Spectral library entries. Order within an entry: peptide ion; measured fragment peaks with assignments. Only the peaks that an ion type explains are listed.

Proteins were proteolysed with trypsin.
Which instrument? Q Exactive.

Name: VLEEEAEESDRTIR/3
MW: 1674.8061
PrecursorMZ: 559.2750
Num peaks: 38
158.092 5 y1-NH3
173.092 9 internal-EA-CO
175.119 57 y1
183.076 5 internal-EA-H2O
185.165 100 a2
201.087 16 internal-EA
213.160 30 b2
215.139 16 internal-TI
231.097 15 internal-EE-CO
241.082 25 internal-EE-H2O
243.134 13 internal-LE
259.092 17 internal-EE
273.179 25 y4^2
288.203 7 y2
312.121 6 internal-EEA-H2O
330.130 5 internal-EEA
370.124 11 internal-EEE-H2O
374.208 11 y6^2
388.136 4 internal-EEE
389.250 12 y3
438.731 18 y7^2
503.252 7 y8^2
528.326 7 y4-NH3
538.771 31 y9^2
545.355 18 y4
594.282 9 y10-H2O^2
603.291 27 y10^2
643.352 5 y5-NH3
658.807 13 y11-H2O^2
667.813 38 y11^2
723.328 32 y12-H2O^2
730.385 17 y6-NH3
732.334 70 y12^2
788.875 25 y13^2
859.424 15 y7-NH3
988.472 9 y8-NH3
1059.510 10 y9-NH3
1188.545 4 y10-NH3
Certainty: 99%

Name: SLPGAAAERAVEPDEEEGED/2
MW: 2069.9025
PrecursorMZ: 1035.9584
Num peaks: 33
134.045 10 y1
173.128 66 a2
201.123 13 b2
226.118 53 internal-PGA
245.077 72 y2-H2O
263.087 10 y2
297.156 30 internal-PGAA
298.103 36 internal-EEG-H2O
302.098 11 y3-H2O
316.114 22 internal-EEG
324.119 17 internal-EPD-H2O
337.187 10 b4-H2O
342.129 52 internal-EPD
356.108 11 internal-DEE-H2O
368.193 11 internal-PGAAA
374.119 20 internal-DEE
388.135 9 internal-EEE
408.229 9 b5-H2O
449.151 10 y4
471.172 61 internal-EPDE
600.214 46 internal-PDEEE
657.235 16 internal-PDEEEG
853.452 16 b9
896.496 10 a10
901.308 15 y8-H2O
919.315 43 y8
924.490 37 b10
995.563 45 a11
1023.558 42 b11
1124.605 41 a12
1152.600 100 b12
1364.677 15 b14
1574.650 9 y14
Certainty: 99%